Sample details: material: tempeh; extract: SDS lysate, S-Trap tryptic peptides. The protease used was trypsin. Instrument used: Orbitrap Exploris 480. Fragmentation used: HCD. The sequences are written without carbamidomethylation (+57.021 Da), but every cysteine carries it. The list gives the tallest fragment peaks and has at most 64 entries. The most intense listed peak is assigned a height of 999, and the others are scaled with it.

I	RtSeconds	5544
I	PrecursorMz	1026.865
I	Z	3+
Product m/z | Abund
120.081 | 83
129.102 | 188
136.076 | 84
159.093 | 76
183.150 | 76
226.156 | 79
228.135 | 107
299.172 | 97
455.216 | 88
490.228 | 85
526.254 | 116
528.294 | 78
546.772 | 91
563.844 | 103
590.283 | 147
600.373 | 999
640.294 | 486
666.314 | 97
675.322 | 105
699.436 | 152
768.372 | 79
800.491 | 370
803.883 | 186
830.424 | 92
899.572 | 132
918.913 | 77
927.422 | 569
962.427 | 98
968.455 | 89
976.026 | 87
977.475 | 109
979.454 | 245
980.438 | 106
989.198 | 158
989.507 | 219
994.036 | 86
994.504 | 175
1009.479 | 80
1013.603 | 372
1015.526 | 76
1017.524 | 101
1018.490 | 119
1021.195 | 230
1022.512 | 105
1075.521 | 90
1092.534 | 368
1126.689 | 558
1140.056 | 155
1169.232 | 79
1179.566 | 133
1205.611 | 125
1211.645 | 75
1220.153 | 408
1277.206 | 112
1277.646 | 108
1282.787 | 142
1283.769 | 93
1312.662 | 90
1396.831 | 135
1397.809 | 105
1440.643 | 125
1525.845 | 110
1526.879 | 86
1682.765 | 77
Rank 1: LPEDANPNQISCTLENGVLNVTVPKVEK (75%); alternatively PLEDANPNQISCTLENGVLNVTVPKVEK (20%)
Two adjacent residues could be the other way round.
Neutral mass: 3077.573 Da
Peaks accounted for (top candidate):
m/z 600.373: y5
m/z 699.436: y6
m/z 800.491: y7
m/z 899.572: y8
m/z 1013.603: y9
m/z 1126.689: y10
m/z 563.844: y10^2
m/z 1282.787: y12
m/z 1396.831: y13
m/z 1525.845: y14
m/z 994.036: y18^2
m/z 1220.153: y22^2
m/z 455.216: b4
m/z 526.254: b5
m/z 640.294: b6
m/z 979.454: b9
m/z 1092.534: b10
m/z 1179.566: b11
m/z 1440.643: b13
m/z 1682.765: b15
m/z 129.102: y1-18
m/z 1211.645: y22-17^2
m/z 962.427: b9-17
m/z 1075.521: b10-17
m/z 183.150: a2
m/z 1021.195: parent-17^3
m/z 226.156: int(PK)
m/z 228.135: int(LN)